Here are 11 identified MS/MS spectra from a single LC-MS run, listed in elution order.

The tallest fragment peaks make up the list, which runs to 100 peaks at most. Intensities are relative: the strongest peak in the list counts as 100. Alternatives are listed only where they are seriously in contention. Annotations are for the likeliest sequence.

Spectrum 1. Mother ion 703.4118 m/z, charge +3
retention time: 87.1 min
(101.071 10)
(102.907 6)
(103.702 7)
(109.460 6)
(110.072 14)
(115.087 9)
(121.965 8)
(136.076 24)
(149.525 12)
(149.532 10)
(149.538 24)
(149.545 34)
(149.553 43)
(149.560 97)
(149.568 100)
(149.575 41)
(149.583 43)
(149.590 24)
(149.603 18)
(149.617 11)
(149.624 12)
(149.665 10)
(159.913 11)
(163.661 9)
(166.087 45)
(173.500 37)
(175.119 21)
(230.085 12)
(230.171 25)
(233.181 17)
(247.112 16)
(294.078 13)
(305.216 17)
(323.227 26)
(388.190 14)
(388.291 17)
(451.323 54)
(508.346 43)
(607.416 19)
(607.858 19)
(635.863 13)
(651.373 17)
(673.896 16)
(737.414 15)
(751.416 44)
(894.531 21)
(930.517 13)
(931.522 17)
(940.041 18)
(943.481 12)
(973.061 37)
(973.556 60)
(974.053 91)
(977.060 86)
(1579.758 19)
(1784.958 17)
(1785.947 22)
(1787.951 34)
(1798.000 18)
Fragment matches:
136.076	Y immonium
305.216	tag ion
451.323	y1
508.346	y2
607.416	y3
607.858	b6 2+
651.373	b7 2+
751.416	b9 2+
894.531	y6
Peptide: (tmtpro)-GK(tmtpro)YEGASAEVGK(tmtpro) (confidence 0.90)
Elemental formula: C75[13C]21H157N17[15N]6O28; Theoretical neutral mass: 2107.2095 Da; Precursor mass error: +1.9 ppm; Protein match: Uveal autoantigen with coiled-coil domains and ankyrin repeats (Uaca, Q8CGB3)

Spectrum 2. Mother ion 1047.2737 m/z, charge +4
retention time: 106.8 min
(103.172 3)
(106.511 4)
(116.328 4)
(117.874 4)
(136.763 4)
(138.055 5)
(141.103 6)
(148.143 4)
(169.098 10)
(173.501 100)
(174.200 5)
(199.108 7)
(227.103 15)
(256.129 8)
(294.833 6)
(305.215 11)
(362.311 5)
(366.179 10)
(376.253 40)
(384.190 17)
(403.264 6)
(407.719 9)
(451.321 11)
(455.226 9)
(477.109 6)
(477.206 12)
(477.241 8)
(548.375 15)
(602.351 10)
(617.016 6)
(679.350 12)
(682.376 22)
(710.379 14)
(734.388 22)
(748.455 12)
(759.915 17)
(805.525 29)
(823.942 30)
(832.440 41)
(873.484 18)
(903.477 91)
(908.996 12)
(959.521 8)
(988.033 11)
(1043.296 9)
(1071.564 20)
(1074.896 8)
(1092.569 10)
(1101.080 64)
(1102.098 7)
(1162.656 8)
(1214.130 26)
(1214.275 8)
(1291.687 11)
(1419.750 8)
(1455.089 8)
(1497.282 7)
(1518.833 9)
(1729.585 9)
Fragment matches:
141.103	internal AP-CO
169.098	internal AP
199.108	internal PE-CO
227.103	internal PE
256.129	internal PAS
305.215	tag ion
376.253	b1
384.190	internal PASQ
403.264	y4 2+
451.321	y1
455.226	internal PASQA
548.375	y2
602.351	b3
710.379	y9 2+
734.388	y17 3+
759.915	y10 2+
805.525	y4
823.942	y11 2+
832.440	b5
873.484	y12 2+
903.477	b6
908.996	y13 2+
959.521	y14 2+
988.033	y15 2+
1071.564	b8
1092.569	y17-NH3 2+
1101.080	y17 2+
1162.656	y7
1214.130	y19 2+
1291.687	y8
1419.750	y9
1518.833	y10
Peptide: (tmtpro)-APETEAPASQAGTDEPEPEGTAVQVQENQDTRPK(tmtpro) (confidence 0.99)
Elemental formula: C163[13C]14H283N45[15N]4O67; Theoretical neutral mass: 4185.0595 Da; Precursor mass error: +1.5 ppm; Protein match: Melanoma-associated antigen D1 (Maged2, Q9ER67)

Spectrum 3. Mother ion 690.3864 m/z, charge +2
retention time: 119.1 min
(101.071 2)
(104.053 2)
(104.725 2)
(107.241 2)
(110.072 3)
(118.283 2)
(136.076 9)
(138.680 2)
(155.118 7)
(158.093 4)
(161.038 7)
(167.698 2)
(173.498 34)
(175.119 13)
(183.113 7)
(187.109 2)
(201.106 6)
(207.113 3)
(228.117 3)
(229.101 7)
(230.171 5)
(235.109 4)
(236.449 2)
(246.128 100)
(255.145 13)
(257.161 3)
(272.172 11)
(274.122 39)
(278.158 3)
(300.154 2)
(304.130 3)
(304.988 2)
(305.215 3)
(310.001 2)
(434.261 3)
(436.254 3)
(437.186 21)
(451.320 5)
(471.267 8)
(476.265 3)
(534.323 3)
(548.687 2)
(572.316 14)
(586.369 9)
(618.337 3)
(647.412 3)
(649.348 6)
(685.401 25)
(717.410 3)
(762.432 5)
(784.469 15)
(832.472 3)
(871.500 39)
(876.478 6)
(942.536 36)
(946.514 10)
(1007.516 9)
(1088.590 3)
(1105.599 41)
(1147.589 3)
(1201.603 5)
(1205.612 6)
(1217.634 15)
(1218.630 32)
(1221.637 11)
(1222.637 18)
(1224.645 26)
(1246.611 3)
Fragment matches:
104.053	M immonium
158.093	y1-NH3
175.119	y1
257.161	y2-NH3
305.215	tag ion
434.261	b1
618.337	y5
649.348	b3
762.432	b4
832.472	y7
876.478	b5
946.514	y8
1007.516	b6
Peptide: (tmtpro)-ENTLNMVVR (confidence 0.90)
Elemental formula: C52[13C]7H103N15[15N]2O18S; Theoretical neutral mass: 1378.7563 Da; Precursor mass error: +1.4 ppm; Protein match: Serine protease HTRA1 (Htra1, Q9R118)

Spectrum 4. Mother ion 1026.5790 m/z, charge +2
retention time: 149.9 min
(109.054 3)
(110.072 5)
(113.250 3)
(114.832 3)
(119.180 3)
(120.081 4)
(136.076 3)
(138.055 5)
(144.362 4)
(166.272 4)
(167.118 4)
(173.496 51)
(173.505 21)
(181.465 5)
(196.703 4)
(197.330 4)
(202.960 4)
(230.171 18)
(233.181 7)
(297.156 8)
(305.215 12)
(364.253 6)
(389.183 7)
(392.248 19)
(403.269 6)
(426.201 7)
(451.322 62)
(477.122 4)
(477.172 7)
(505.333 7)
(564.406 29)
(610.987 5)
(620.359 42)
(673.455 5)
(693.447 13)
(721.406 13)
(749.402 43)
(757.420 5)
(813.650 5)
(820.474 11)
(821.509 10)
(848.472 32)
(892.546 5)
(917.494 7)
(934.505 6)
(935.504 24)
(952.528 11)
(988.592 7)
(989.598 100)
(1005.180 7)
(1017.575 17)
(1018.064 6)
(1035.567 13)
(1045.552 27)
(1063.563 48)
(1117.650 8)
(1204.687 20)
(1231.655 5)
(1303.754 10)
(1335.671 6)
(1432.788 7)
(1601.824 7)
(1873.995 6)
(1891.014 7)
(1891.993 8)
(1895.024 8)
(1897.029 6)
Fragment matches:
297.156	internal QPA
305.215	tag ion
364.253	a1
392.248	b1
426.201	internal PAQE
451.322	y1
505.333	b2
564.406	y2
620.359	b3
693.447	y3
721.406	a4
749.402	b4
820.474	a5
821.509	y4
848.472	b5
892.546	y5
917.494	b6-H2O
935.504	b6
989.598	y6
1017.575	precursor-H2O 2+
1018.064	precursor-NH3 2+
1035.567	a7
1045.552	b7-H2O
1063.563	b7
1117.650	y7
1204.687	y8
1231.655	b9
1303.754	y9
1432.788	y10
1601.824	b12
Peptide: (tmtpro)-SLDEVSQPAQELK(tmtpro) (confidence 0.99)
Elemental formula: C77[13C]14H152N18[15N]4O30; Theoretical neutral mass: 2051.1396 Da; Precursor mass error: +1.9 ppm; Protein match: Collagen alpha-3(VI) chain (Col6a3, E9PWQ3)

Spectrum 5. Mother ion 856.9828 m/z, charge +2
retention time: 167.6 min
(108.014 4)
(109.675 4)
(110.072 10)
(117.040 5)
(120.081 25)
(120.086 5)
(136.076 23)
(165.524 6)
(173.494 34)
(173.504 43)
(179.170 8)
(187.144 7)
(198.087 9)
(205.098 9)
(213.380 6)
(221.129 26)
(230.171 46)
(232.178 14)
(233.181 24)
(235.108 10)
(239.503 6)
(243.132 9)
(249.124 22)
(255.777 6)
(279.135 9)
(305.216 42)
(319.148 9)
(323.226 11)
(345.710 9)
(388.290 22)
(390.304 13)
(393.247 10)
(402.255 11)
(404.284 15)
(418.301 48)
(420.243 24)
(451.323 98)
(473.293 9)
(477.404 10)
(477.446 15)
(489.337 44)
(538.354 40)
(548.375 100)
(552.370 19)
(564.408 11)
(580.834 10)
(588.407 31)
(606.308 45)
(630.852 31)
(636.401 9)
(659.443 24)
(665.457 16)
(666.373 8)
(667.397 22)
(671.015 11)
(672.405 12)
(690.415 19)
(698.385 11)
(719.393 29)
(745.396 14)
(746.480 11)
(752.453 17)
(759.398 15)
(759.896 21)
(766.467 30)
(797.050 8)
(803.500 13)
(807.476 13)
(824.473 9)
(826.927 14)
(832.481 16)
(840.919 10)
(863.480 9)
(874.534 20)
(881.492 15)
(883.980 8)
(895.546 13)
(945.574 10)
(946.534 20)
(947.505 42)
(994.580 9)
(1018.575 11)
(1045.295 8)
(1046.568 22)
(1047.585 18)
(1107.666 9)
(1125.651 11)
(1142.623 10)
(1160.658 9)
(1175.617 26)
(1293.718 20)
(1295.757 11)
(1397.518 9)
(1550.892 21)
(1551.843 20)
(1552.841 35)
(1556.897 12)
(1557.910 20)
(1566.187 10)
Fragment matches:
305.216	tag ion
420.243	b1
451.323	y1
538.354	y2
606.308	b3
667.397	y3
719.393	b4
766.467	y4
832.481	b5
863.480	y5-H2O
881.492	y5
947.505	b6
994.580	y6
1018.575	a7
1046.568	b7
1107.666	y7
1175.617	b8
1293.718	y9
Peptide: (tmtpro)-DADLLDVESK(tmtpro) (confidence 0.99)
Elemental formula: C62[13C]14H127N13[15N]4O26; Theoretical neutral mass: 1711.9489 Da; Precursor mass error: +1.2 ppm; Protein match: Pleckstrin homology-like domain family B member 2 (Phldb2, Q8K1N2)
Another precursor seems to contribute: (tmtpro)-VQASLAANTFTITGHAETK(tmtpro) (3+, m/z 856.81): y2 552.370, b4 690.415, y4 752.453, b5 803.500, b6 874.534, b7 945.574, y6 946.534, y7 1047.585, b9 1160.658

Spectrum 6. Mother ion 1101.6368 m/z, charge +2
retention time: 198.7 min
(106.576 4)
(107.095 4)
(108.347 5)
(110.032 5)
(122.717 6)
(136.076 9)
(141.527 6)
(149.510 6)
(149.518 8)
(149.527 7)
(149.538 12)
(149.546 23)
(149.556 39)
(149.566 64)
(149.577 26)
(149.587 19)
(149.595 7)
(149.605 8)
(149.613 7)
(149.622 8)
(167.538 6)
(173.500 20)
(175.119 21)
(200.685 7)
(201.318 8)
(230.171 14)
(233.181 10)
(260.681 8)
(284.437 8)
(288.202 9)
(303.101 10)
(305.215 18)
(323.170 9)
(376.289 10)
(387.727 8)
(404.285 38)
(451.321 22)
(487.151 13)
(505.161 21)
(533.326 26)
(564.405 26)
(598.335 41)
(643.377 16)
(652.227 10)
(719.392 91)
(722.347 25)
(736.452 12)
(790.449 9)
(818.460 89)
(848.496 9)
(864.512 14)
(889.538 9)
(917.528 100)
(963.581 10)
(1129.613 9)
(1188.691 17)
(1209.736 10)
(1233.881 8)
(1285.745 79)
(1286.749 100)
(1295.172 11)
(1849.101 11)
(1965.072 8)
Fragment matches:
305.215	tag ion
323.170	internal PPQ
376.289	a1
404.285	b1
451.321	y1
533.326	b2
564.405	y2
643.377	y9 2+
719.392	b4
736.452	y4
818.460	b5
864.512	y5
889.538	a6
917.528	b6
963.581	y6
1188.691	y8
1285.745	y9
1286.749	y9 iso1
Peptide: (tmtpro)-VEADVVPPQVQGDLK(tmtpro) (confidence 0.99)
Elemental formula: C86[13C]14H166N20[15N]4O30; Theoretical neutral mass: 2201.2553 Da; Precursor mass error: +1.7 ppm; Protein match: AHNAK nucleoprotein 2 (Ahnak2, A0A7N9VR94)

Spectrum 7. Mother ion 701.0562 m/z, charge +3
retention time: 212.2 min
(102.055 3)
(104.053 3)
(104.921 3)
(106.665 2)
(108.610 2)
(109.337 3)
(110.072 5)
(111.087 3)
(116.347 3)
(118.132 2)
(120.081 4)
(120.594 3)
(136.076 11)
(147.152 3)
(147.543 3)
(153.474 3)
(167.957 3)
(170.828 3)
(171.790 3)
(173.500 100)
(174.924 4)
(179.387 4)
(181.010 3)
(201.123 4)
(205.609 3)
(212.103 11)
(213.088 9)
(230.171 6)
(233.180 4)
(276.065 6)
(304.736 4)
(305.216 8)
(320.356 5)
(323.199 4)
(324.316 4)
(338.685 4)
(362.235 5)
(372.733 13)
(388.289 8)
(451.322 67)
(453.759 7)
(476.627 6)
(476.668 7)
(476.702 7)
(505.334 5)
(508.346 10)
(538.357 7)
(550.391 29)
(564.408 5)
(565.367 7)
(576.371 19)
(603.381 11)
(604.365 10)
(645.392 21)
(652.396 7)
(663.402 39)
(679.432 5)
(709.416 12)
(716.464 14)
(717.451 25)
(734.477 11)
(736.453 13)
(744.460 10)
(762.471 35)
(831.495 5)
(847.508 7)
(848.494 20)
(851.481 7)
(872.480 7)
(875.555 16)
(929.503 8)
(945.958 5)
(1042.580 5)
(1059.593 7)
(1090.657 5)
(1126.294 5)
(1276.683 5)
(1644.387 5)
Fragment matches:
102.055	E immonium
305.216	tag ion
451.322	y1
505.334	b2
550.391	y2
576.371	b3
645.392	b4-H2O
663.402	b4
679.432	y3
734.477	a5
736.453	y4
744.460	b5-H2O
762.471	b5
851.481	y5
875.555	b6
1090.657	b9
Peptide: (tmtpro)-SLASVLSGAC(cam)DGEVK(tmtpro) (confidence 0.99)
Elemental formula: C77[13C]14H155N19[15N]4O30S; Theoretical neutral mass: 2100.1382 Da; Precursor mass error: +4.1 ppm; Protein match: DDB1- and CUL4-associated factor 13 (Dcaf13, Q6PAC3)

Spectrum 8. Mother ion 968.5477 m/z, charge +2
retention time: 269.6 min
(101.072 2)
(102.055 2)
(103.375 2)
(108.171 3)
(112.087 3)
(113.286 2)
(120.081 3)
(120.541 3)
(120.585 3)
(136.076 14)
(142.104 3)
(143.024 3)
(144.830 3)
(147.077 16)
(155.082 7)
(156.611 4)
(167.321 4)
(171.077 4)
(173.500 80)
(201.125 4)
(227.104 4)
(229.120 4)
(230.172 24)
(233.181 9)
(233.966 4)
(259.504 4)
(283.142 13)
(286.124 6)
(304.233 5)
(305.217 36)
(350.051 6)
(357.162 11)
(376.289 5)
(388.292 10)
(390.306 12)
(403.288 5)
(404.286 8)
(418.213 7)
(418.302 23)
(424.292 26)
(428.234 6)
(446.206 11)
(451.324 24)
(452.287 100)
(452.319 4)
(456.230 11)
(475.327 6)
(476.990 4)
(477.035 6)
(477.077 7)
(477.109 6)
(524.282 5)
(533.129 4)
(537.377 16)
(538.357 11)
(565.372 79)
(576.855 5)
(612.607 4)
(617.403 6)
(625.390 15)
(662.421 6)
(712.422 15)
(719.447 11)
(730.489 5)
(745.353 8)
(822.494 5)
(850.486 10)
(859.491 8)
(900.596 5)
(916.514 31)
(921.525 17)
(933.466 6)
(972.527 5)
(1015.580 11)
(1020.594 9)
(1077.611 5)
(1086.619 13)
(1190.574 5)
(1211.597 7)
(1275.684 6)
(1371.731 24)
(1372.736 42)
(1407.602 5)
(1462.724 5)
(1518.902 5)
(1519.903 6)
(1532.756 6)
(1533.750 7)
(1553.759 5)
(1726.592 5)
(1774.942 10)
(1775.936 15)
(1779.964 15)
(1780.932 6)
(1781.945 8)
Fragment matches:
120.081	F immonium
155.082	internal PG
286.124	internal PGM
305.217	tag ion
357.162	internal PGMA
424.292	a1
451.324	y1
452.287	b1
456.230	internal PGMAV
537.377	a2
538.357	y2
565.372	b2
625.390	y3
662.421	b3
712.422	y4
719.447	b4
822.494	a5
850.486	b5
859.491	y5
916.514	y6
921.525	b6
1015.580	y7
1020.594	b7
1077.611	b8
1086.619	y8
1371.731	y11
Peptide: (tmtpro)-FLPGMAVGFSSSK(tmtpro) (confidence 0.99)
Elemental formula: C77[13C]14H144N16[15N]4O23S; Theoretical neutral mass: 1935.0785 Da; Precursor mass error: +1.2 ppm; Protein match: Spermidine synthase (Srm, Q64674)

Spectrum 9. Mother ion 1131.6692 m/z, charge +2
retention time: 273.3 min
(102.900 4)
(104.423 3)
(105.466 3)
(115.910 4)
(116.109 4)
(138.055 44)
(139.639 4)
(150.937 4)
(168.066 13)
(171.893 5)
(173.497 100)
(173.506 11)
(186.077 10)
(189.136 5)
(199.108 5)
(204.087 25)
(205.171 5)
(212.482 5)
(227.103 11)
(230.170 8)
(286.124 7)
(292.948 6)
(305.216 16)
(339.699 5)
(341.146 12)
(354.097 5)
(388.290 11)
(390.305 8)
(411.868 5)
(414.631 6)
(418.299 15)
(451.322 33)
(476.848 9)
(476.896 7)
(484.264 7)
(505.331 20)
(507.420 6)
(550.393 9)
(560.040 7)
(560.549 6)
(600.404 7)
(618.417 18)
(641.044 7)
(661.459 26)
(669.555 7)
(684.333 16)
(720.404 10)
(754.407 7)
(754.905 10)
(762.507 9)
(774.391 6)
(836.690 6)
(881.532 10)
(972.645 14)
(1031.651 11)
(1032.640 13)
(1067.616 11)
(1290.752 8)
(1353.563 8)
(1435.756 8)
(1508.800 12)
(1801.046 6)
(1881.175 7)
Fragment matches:
305.216	tag ion
390.305	a1
418.299	b1
451.322	y1
505.331	b2
600.404	b3-H2O
618.417	b3
661.459	y3
762.507	y4
972.645	y6
Peptide: (tmtpro)-ISLPGQMTGTPITPLK(tmtpro) (confidence 0.90)
Elemental formula: C90[13C]14H178N20[15N]4O28S; Theoretical neutral mass: 2261.3314 Da; Precursor mass error: -3.3 ppm; Protein match: Golgi reassembly-stacking protein 2 (Gorasp2, Q99JX3)

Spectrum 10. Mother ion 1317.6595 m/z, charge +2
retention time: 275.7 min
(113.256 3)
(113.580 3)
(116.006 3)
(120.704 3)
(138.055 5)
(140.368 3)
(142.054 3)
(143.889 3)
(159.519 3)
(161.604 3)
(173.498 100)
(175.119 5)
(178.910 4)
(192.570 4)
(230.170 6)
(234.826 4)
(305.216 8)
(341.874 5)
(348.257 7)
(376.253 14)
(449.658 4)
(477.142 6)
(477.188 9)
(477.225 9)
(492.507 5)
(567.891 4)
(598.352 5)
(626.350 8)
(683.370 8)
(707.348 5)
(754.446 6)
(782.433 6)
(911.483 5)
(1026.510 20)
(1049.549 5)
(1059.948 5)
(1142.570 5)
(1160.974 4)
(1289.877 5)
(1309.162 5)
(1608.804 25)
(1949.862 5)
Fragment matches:
175.119	y1
305.216	tag ion
348.257	a1
376.253	b1
598.352	a3
626.350	b3
683.370	b4
707.348	y6
754.446	a5
782.433	b5
911.483	b6
1026.510	b7
1049.549	y9
1309.162	precursor-NH3 2+
1608.804	y14
Peptide: (tmtpro)-ASYGVEDPEYAVTQLAQTTMR (confidence 0.90)
Elemental formula: C108[13C]7H181N27[15N]2O39S; Theoretical neutral mass: 2633.2968 Da; Precursor mass error: +2.9 ppm; Protein match: Stomatin-like protein 2, mitochondrial (Stoml2, Q99JB2)

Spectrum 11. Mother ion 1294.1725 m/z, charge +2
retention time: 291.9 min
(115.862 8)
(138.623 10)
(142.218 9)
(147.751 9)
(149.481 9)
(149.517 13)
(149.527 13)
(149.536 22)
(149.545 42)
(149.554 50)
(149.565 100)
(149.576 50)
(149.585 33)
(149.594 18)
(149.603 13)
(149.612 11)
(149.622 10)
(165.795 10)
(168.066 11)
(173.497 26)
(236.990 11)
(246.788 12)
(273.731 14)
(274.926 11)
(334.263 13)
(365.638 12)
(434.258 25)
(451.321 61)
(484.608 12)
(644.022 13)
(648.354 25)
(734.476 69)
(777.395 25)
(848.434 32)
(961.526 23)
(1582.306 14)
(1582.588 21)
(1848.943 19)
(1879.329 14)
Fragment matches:
434.258	b1
451.321	y1
648.354	b3
734.476	y4
777.395	b4
848.434	b5
961.526	b6
Peptide: (tmtpro)-EVDEALADDLEDSFPSVK(tmtpro) (confidence 0.90)
Elemental formula: C101[13C]14H181N21[15N]4O41; Theoretical neutral mass: 2586.3198 Da; Precursor mass error: +4.1 ppm; Protein match: Protein SAAL1 (Saal1, Q9D2C2)

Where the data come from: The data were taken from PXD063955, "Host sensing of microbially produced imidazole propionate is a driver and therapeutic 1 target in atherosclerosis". This sample is of Mus musculus origin. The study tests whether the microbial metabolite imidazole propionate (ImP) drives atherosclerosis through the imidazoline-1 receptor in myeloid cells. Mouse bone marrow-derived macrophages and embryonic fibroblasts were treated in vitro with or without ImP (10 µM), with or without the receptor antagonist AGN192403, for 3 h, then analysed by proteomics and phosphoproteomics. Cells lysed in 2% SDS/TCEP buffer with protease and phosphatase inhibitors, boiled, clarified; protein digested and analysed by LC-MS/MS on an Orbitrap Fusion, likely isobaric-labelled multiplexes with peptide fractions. Enzymatic digestion was performed using trypsin. Spectra from Orbitrap Fusion, fragmentation method HCD.